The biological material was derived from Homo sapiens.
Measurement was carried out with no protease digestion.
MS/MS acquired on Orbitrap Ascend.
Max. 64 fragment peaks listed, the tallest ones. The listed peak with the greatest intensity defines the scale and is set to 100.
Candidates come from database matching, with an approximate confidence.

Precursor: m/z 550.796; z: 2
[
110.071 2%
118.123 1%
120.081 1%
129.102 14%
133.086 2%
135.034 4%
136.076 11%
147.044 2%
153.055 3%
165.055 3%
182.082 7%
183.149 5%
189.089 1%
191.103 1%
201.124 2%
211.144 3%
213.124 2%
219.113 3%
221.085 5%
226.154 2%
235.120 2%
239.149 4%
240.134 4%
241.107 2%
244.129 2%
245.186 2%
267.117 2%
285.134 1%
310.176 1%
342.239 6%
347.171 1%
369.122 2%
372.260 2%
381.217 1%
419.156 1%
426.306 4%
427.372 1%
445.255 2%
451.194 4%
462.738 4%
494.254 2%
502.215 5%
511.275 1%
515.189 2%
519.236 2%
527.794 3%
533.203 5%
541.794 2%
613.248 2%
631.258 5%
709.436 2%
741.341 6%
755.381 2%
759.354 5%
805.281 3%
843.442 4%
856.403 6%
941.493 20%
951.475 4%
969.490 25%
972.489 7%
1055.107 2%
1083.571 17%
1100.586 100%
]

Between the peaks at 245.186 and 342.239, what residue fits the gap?
The gap equals 97.053 and corresponds to proline (P), which has a residue mass of 97.053.

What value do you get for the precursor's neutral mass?
Take the m/z, subtract 1.00728, multiply what remains by 2, and you get 1099.577 Da.

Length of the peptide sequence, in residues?
Length: 9 residues.

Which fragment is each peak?
- y(2)+, 245.19
- y(3)+, 342.24
- y(7)+, 843.44
- y(8)+, 972.49
- b(4)+, 502.22
- b(6)+, 759.35
- b(7)+, 856.40
- b(8)+, 969.49
- b(2)-H2O+, 240.13
- b(6)-H2O+, 741.34
- b(8)-H2O+, 951.48
- a(8)+, 941.49
- parent-H2O++, 541.79
- parent+, 1100.59

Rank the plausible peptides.
KEEDKEPLI
Estimated confidence: very strong

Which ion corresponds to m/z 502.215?
That's b(4)+ at m/z 502.215, in other words the first 4 residues (KEED), charge 1+.

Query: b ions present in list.
b4, b6, b7 and b8.